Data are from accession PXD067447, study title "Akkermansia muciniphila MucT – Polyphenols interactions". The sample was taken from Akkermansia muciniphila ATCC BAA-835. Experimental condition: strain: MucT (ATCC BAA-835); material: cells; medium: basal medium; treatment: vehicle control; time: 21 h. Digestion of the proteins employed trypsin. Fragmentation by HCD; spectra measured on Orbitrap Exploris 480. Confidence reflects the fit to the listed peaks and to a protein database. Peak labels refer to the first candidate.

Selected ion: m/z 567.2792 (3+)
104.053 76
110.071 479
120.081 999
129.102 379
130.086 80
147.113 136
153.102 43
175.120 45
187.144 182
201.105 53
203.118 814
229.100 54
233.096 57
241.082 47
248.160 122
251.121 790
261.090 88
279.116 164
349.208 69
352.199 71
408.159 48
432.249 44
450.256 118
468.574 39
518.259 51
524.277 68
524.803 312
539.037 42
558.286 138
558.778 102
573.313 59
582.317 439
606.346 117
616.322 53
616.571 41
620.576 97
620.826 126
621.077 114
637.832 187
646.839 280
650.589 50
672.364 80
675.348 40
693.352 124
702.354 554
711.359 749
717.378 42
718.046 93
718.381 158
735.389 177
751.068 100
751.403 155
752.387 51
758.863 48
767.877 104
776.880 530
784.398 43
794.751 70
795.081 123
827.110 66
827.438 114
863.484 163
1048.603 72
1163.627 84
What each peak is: 120.081 [imm. F], 251.121 [a2], 711.359 [y13^2], 702.354 [y13-H2O^2], 776.880 [y14^2], 582.317 [y11^2], 129.102 [y1-H2O], 524.803 [y10^2], 646.839 [y12^2], 637.832 [y12-H2O^2], 735.389 [y7], 279.116 [b2], 863.484 [y8], 147.113 [y1], 248.160 [y2], 450.256 [y4], 606.346 [y6], 767.877 [y14-H2O^2], 261.090 [internal-ME], 1163.627 [y11], 130.086 [y1-NH3], 104.053 [imm. M], 1048.603 [y10], 349.208 [y3], 573.313 [y11-H2O^2], 233.096 [internal-ME-CO], 518.259 [y14^3], 408.159 [b3], 432.249 [y8^2], 717.378 [y7-H2O]
Sequence: FMEEN[+0.9840]GKKEGVTTTK 0.99
Elemental formula: C72H118N18O27S
Calculated mass: 1698.8135 Da
Error: +1.4 ppm
Cleavages seen: 12 of 14
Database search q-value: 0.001
Precursor neutral mass: 1698.816 Da
Order not shown by the fragments: G6-K7, G10-V11